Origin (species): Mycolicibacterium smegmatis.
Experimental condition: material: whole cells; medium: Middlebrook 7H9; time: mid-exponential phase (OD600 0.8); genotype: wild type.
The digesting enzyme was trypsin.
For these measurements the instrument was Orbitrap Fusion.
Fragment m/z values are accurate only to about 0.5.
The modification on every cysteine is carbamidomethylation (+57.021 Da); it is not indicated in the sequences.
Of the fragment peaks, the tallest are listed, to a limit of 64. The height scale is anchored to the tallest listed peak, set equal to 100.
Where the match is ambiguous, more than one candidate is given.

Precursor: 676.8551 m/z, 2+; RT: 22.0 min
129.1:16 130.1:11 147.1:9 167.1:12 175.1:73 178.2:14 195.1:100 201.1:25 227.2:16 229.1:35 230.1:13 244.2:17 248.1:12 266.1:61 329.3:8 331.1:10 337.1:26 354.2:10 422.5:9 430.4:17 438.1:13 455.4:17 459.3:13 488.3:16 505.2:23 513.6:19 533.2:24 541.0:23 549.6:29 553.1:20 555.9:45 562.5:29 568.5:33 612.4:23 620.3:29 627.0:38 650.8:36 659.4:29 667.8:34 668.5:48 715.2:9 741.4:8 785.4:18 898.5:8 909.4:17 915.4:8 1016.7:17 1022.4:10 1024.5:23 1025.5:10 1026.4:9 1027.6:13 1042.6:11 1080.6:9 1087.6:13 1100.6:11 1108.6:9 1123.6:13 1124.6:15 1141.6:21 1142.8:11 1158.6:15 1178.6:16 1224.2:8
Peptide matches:
- GHAATIENEVRR [0.99]
Modified residues: none; Elemental formula: C55H93N21O19; Monoisotopic mass: 1351.6957 Da; Precursor mass error: -0.0 ppm; Cleavages seen: 7 of 11; Measured neutral mass: 1351.696 Da
Peak assignments:
129.1 16 ?
130.1 11 ?
147.1 9 ?
167.1 12 a2
175.1 73 y1
178.2 14 ?
195.1 100 b2
201.1 25 ?
227.2 16 ?
229.1 35 ?
230.1 13 ?
244.2 17 ?
248.1 12 b3-18
266.1 61 b3
329.3 8 ?
331.1 10 y2
337.1 26 b4
354.2 10 ?
422.5 9 ?
430.4 17 y3
438.1 13 b5
455.4 17 ?
459.3 13 ?
488.3 16 ?
505.2 23 ?
513.6 19 ?
533.2 24 b6-18
541.0 23 ?
549.6 29 ?
553.1 20 ?
555.9 45 ?
562.5 29 ?
568.5 33 ?
612.4 23 ?
620.3 29 ?
627.0 38 ?
650.8 36 ?
659.4 29 ?
667.8 34 p-18^2+
668.5 48 ?
715.2 9 ?
741.4 8 ?
785.4 18 y6-17
898.5 8 y7-17
909.4 17 ?
915.4 8 y7
1016.7 17 y8
1022.4 10 b10
1024.5 23 ?
1025.5 10 ?
1026.4 9 ?
1027.6 13 ?
1042.6 11 ?
1080.6 9 ?
1087.6 13 y9
1100.6 11 ?
1108.6 9 ?
1123.6 13 ?
1124.6 15 ?
1141.6 21 y10-17
1142.8 11 y10-17 13C
1158.6 15 y10
1178.6 16 b11
1224.2 8 ?